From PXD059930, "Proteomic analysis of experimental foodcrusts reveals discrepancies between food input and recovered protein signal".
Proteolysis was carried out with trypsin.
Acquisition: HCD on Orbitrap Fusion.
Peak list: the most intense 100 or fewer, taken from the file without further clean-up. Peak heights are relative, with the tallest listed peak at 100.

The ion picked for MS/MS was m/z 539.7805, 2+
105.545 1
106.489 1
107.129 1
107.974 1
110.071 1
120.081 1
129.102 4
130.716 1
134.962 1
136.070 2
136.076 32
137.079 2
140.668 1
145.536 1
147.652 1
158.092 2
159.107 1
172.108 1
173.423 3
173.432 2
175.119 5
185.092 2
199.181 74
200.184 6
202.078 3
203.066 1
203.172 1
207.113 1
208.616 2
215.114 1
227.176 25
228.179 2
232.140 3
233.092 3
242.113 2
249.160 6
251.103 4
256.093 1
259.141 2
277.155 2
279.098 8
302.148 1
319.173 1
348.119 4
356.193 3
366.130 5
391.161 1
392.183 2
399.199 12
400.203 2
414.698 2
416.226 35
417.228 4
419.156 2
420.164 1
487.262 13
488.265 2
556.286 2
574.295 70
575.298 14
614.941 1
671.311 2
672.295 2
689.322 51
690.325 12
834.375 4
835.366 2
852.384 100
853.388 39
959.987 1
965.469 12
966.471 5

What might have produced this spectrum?
LLYDSAPSGR
Chance of being right: 0.99
Runners-up: -

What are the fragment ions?
136.08 imm(Y), 137.08 imm(Y) 13C, 158.09 y1-NH3, 175.12 y1, 185.09 internal-PS, 199.18 a2, 200.18 a2 13C, 203.07 internal-DS, 215.11 y2-NH3, 227.18 b2, 228.18 b2 13C, 232.14 y2, 242.11 internal-PSG, 249.16 internal-LY-CO, 251.10 internal-YD-CO, 277.16 internal-LY, 279.10 internal-YD, 302.15 y3-NH3, 319.17 y3, 348.12 internal-YDS-H2O, 366.13 internal-YDS, 392.18 internal-LYD, 399.20 y4-NH3, 400.20 y4-NH3 13C, 416.23 y4, 417.23 y4 13C, 487.26 y5, 488.27 y5 13C, 556.29 y6-H2O, 574.30 y6, 575.30 y6 13C, 671.31 y7-H2O, 672.30 y7-NH3, 689.32 y7, 690.33 y7 13C, 834.38 y8-H2O, 835.37 y8-NH3, 852.38 y8, 853.39 y8 13C, 965.47 y9, 966.47 y9 13C

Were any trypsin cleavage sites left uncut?
No missed cleavages.

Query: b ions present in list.
b2.

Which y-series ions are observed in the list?
y1, y2, y3, y4, y5, y6, y7, y8 and y9.